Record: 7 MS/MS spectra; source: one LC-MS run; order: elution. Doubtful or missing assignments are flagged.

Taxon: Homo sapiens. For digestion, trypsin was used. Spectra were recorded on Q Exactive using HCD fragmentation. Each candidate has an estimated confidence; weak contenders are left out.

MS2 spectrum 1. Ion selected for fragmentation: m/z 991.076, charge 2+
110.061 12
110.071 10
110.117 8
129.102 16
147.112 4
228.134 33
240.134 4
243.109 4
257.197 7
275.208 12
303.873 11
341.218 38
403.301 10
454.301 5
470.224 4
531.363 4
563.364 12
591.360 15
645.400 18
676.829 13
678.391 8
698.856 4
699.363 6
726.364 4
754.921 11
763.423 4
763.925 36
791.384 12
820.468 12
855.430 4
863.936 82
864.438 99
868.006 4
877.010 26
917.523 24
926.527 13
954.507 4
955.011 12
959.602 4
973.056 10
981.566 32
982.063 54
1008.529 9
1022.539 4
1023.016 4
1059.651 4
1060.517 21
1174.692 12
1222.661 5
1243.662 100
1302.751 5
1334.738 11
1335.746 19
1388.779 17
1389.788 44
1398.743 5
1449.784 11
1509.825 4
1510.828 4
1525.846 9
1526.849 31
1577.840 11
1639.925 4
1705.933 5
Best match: VQLLHSQNTSLINQKKK via the M+2 peak 0.45; alternatively VQLLHSQN(deam)TSLINQKKK via the M+1 peak 0.40; alternatively VQLLHSQNTSLIN(deam)QKKK via the M+1 peak 0.05
The 1 Da shift has two readings: isotope or deamidation.
Annotation for the first candidate: Imm-H 110.07, y(1)-H2O 129.10, y(1) 147.11, b(2) 228.13, y(2)-H2O 257.20, y(2) 275.21, b(3) 341.22, y(3) 403.30, b(4) 454.30, y(4) 531.36, a(5) 563.36, b(5) 591.36, y(5) 645.40, b(6) 678.39, y(13)++ 763.42, y(13)++ isotope 763.93, prec-NH3++ 981.57, prec-NH3++ isotope 982.06, y(9) 1059.65, b(12) 1334.74, b(12) isotope 1335.75, y(12) 1388.78, y(12) isotope 1389.79, y(13) 1525.85, y(13) isotope 1526.85

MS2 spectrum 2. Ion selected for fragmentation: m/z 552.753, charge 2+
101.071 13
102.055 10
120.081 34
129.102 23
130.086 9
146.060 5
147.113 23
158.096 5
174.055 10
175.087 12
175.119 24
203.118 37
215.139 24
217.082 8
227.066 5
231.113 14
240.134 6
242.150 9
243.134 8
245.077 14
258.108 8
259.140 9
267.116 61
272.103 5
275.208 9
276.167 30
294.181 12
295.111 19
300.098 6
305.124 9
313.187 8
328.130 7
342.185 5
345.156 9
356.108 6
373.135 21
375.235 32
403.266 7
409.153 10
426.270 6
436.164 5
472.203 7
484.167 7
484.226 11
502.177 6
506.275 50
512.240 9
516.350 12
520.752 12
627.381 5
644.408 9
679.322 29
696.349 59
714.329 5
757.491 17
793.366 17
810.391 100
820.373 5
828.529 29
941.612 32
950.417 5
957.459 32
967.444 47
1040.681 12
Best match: M(ox)FNW(kyn)MVTR 0.90
Annotation: Imm-F 120.08, y(1) 175.12, b(2)-CH4SO 231.11, y(2)-NH3 259.14, a(2) 267.12, y(2) 276.17, b(2) 295.11, internal-NW(kyn) 305.12, b(3)-CH4SO 345.16, y(3) 375.24, b(3) 409.15, internal-NW(kyn)M 436.16, y(4) 506.28, prec-CH4SO++ 520.75, y(5)-NH3 679.32, y(5) 696.35, y(6)-NH3 793.37, y(6) 810.39, y(7) 957.46

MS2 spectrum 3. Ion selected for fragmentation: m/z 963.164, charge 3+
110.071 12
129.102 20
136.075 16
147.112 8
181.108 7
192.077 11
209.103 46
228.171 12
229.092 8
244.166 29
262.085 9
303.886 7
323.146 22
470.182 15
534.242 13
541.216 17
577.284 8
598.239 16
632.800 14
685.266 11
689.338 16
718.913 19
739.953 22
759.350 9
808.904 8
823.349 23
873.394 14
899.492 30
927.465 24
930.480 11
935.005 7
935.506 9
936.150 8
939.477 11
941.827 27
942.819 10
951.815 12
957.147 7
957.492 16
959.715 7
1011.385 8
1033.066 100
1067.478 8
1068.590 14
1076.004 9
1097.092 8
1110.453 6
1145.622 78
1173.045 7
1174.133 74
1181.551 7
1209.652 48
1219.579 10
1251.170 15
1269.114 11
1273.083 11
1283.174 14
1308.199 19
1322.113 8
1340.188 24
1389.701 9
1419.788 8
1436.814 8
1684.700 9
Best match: AHNM(ox)AGPGAPVTTTEPVTVQ(deam)EILQRPR 0.45; alternatively AHNM(ox)AGPGAPVTTTEPVTVQEILQ(deam)RPR 0.40
Localization is not certain.
Annotation for the first candidate: Imm-H 110.07, a(2) 181.11, b(2) 209.10, internal-NM(ox) 262.09, b(3) 323.15, b(4) 470.18, b(6)-CH4SO 534.24, b(5) 541.22, b(6) 598.24, y(12)++ 718.91, b(9)-CH4SO 759.35, b(9) 823.35, y(16)++ 935.01, y(16)++ isotope 935.51, y(26)+++ 939.48, prec-CH4SO+++ 941.83, prec-NH3+++ 957.49, y(18)++ 1033.07, y(19)++ 1068.59, y(20)++ 1097.09, y(21)++ 1145.62, y(22)++ 1174.13, y(23)++ 1209.65, y(24)-CH4SO++ 1251.17, y(24)++ 1283.17, y(25)-CH4SO++ 1308.20, y(25)++ 1340.19, y(12)-NH3 1419.79, y(12) 1436.81

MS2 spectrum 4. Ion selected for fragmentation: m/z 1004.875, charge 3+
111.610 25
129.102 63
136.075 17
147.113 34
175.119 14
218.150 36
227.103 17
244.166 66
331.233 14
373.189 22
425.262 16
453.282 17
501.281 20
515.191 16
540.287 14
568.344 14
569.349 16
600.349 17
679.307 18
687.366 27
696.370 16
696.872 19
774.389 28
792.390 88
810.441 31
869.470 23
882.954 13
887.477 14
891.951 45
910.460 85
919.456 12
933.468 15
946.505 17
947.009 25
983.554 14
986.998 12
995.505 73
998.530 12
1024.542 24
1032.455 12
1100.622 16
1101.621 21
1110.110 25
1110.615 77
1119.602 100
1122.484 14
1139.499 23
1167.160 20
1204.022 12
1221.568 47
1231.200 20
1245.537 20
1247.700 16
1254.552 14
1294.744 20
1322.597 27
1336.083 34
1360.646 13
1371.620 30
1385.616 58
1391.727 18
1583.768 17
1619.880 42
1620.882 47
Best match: ASSSSMKIPLNKFPGFAKPGTEQYLLAK via the M+2 peak 0.85; alternatively ASSSSMKIPLN(deam)KFPGFAKPGTEQYLLAK via the M+1 peak 0.05
The 1 Da shift has two readings: isotope or deamidation.
Annotation for the first candidate: y(1)-H2O 129.10, Imm-Y 136.08, y(1) 147.11, y(2) 218.15, y(3) 331.23, internal-PGFA 373.19, internal-PLNK 453.28, internal-PGFAK 501.28, internal-PLNKF 600.35, b(7) 679.31, b(13)-H2O++ 687.37, b(13)++ 696.37, b(13)++ isotope 696.87, b(8) 792.39, y(15)++ 810.44, b(18)++ 946.51, b(18)++ isotope 947.01, prec-NH3+++ 998.53, y(20)++ 1110.11, y(20)++ isotope 1110.62, y(10) 1119.60, y(11) 1247.70, b(13) 1391.73, y(15) 1619.88, y(15) isotope 1620.88

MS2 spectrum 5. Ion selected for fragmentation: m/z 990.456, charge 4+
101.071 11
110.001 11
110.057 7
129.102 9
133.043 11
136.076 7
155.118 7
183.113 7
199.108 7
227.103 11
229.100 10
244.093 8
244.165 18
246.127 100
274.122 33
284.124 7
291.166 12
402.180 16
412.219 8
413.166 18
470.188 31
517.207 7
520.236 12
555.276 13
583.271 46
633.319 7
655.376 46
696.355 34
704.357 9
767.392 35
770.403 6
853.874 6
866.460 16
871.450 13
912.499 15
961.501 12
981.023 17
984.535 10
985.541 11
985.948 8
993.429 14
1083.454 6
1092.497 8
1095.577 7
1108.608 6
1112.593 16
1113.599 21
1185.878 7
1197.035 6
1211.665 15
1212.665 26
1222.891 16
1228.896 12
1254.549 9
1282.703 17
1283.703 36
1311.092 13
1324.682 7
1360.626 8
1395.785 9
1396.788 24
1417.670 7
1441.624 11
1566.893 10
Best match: C(cam)LQDQNTYTLVIDKVNTEDHQGEYVC(cam)EALNDSGK via the M+2 peak 0.90
Annotation: Imm-Q 101.07, y(1)-H2O 129.10, a(1) 133.04, Imm-Y 136.08, a(2) 246.13, b(2) 274.12, y(3) 291.17, b(3) 402.18, b(4) 517.21, y(5) 520.24, y(6) 633.32, y(7) 704.36, y(15)++ 853.87, y(9) 993.43, y(19)++ 1083.45, y(10) 1092.50, y(31)+++ 1185.88, y(21)++ 1197.04, b(31)+++ 1222.89, y(22)++ 1254.55, y(23)++ 1311.09, y(24)++ 1360.63, y(13) 1441.62

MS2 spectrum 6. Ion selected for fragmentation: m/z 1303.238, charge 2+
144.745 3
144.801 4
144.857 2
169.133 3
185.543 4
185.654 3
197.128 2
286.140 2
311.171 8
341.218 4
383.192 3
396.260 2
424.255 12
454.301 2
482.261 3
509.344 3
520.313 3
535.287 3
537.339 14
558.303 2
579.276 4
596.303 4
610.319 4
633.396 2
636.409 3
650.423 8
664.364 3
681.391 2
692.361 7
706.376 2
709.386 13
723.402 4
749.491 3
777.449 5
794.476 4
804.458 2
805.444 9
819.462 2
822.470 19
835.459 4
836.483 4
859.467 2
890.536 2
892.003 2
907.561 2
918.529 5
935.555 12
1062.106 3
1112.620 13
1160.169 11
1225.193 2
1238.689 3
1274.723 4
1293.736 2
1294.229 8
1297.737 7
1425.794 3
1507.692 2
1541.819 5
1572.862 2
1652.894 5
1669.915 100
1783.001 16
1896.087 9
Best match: VGEPVNLLIPFQGKPRPQVTWTK via the M+1 peak 0.99
Annotation: internal-PV-CO 169.13, internal-PV 197.13, b(3) 286.14, internal-PVN 311.17, internal-NLL 341.22, b(4) 383.19, internal-PVNL 424.26, internal-NLLI 454.30, b(5) 482.26, y(4) 535.29, internal-PVNLL 537.34, internal-PFQGK 558.30, b(6)-NH3 579.28, b(6) 596.30, internal-PVNLLI 650.42, a(7) 681.39, b(7)-NH3 692.36, b(7) 709.39, a(8) 794.48, b(8)-H2O 804.46, b(8)-NH3 805.44, b(8) 822.47, y(14)++ 835.46, y(7) 859.47, y(15)++ 892.00, a(9) 907.56, b(9)-NH3 918.53, b(9) 935.56, y(18)++ 1062.11, y(9) 1112.62, y(20)++ 1160.17, prec-H2O++ 1293.74, prec-NH3++ 1294.23, y(11) 1297.74, y(12) 1425.79, y(13) 1572.86, y(14)-NH3 1652.89, y(14) 1669.92, y(15) 1783.00, y(16) 1896.09

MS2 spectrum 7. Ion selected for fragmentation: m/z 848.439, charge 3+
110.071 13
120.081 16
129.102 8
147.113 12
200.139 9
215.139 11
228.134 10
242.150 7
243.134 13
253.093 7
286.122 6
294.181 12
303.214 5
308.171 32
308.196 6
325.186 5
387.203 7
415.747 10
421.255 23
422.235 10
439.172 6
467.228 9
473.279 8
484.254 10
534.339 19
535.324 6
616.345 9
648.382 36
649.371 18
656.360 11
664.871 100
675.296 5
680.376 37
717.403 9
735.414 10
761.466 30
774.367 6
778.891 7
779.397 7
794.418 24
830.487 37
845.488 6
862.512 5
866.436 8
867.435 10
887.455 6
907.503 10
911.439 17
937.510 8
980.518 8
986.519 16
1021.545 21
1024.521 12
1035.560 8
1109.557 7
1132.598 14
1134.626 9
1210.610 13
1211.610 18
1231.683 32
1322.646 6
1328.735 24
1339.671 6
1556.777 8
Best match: DHWVHVLVPMGFVIGC(cam)YLDRK via the M+2 peak 0.90
Annotation: Imm-H 110.07, Imm-F 120.08, y(1)-H2O 129.10, y(1) 147.11, b(2) 253.09, y(2) 303.21, b(3) 439.17, b(5) 675.30, b(6) 774.37, b(7) 887.46, y(7) 911.44, b(8) 986.52, y(8) 1024.52